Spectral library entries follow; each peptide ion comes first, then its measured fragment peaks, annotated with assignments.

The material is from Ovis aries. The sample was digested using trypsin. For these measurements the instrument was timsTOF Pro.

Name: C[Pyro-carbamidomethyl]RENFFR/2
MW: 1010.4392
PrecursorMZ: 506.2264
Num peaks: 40
258.144 480
259.095 289
276.066 336
283.087 289 b(2)-NH3
298.161 277
300.110 336 b(2)
312.205 219
332.138 324
347.818 433
373.238 316
401.163 238 a(3)
429.157 500 b(3)
433.217 254
434.723 273 y(6)^2
439.722 226
455.189 273
479.101 265
481.247 226
490.674 293
492.371 254
502.234 312
518.271 301
531.282 226
543.200 425 b(4)
551.165 289
562.300 230
565.305 308
583.310 925 y(4)
590.298 238
605.337 301
606.344 340
606.352 429
651.842 219
662.270 757 a(5)
665.262 219
690.268 999 b(5)
694.341 726 y(5)-H2O
705.410 590
719.372 265
810.338 265
Confidence: 0.90

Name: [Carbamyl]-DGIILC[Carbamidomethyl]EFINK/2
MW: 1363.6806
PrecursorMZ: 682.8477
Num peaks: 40
216.064 77 b(2)
226.117 56
240.134 56
259.637 70
261.157 190 y(2)
283.140 169
301.153 607 a(3)
301.866 58
311.138 129 b(3)-H2O
329.059 59
329.146 859 b(3)
374.239 272 y(3)
403.165 113 internal LC[Carbamidomethyl]E
409.148 72
437.148 485 internal C[Carbamidomethyl]EF
442.229 578 b(4)
458.262 57
503.280 101
516.246 194 internal ILC[Carbamidomethyl]E
521.311 325 y(4)
522.240 62
522.308 148
523.319 81
550.233 361 internal LC[Carbamidomethyl]EF
555.316 129 b(5)
557.310 55
633.298 56
635.327 98
650.361 188 y(5)
651.353 167
663.322 272
738.343 59
748.411 102
810.382 706 y(6)
844.384 62 b(7)
923.465 999 y(7)
1018.530 67 y(8)-H2O
1036.549 773 y(8)
1038.542 180
1206.665 60 y(10)
Confidence: 0.85

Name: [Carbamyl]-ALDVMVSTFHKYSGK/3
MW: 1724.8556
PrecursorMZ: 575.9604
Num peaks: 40
291.169 365 y(3)
335.698 279
343.162 207 b(3)
346.148 207 internal DVM
360.702 265
401.182 200
403.222 269
413.228 210
422.217 207
454.237 196 y(4)
463.718 455
495.253 193
501.243 196
511.256 296
519.751 241
527.769 782 y(9)^2
538.815 200
543.748 220
546.283 196
571.271 238
580.301 203
582.329 768 y(5)
595.805 227
618.330 217
620.831 231
634.813 258
642.830 606 y(11)^2
643.324 813
643.835 748
692.855 999
701.369 193 y(6)-H2O
719.053 193
720.384 227
742.870 234
750.871 493
806.411 265 y(14)^2
806.924 434
807.415 434
967.504 344 y(8)
1054.538 613 y(9)
Confidence: 0.85